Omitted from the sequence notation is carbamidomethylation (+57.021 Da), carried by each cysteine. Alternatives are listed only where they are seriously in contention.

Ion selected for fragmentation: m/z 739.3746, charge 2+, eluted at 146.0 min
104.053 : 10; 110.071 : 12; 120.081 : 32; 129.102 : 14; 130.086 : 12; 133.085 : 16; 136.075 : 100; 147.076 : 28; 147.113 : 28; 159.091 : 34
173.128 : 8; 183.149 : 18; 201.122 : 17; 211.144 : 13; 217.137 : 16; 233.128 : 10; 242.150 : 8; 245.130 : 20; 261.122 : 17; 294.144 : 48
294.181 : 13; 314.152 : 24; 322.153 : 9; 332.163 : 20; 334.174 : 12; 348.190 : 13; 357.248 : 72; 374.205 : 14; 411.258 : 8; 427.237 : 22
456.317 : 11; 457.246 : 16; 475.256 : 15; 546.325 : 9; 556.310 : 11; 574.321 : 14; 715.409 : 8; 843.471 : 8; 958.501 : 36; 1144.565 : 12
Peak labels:
147.113: y1 +K
357.248: y3 +PI
456.317: y4 +V
715.409: y6 +QM
843.471: y7 +Q
958.501: y8 +N(deam)
1144.565: y9 +W
334.174: b3 +LGY
129.102: y1-H2O
130.086: y1-NH3
183.149: PI-CO internal
211.144: PI internal
104.053: imm(M)
136.075: imm(Y)
159.091: imm(W)
Peptide candidates:
1. LGYWN(deam)QQMVPIK (highly likely)
Mods: deamidation on N5
Formula: C69H104N16O18S
Precursor error: -6.0 ppm
Neutral mass: 1476.735 Da

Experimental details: The biological material was derived from Homo sapiens. Experimental condition: strain: K562; treatment: none (nuclear proteome); extract: nuclear extract, FASP digest; method: label-free, SAX fractionation; fraction: SAX pH 6. The proteins underwent trypsin digestion. Method used for fragmentation: HCD.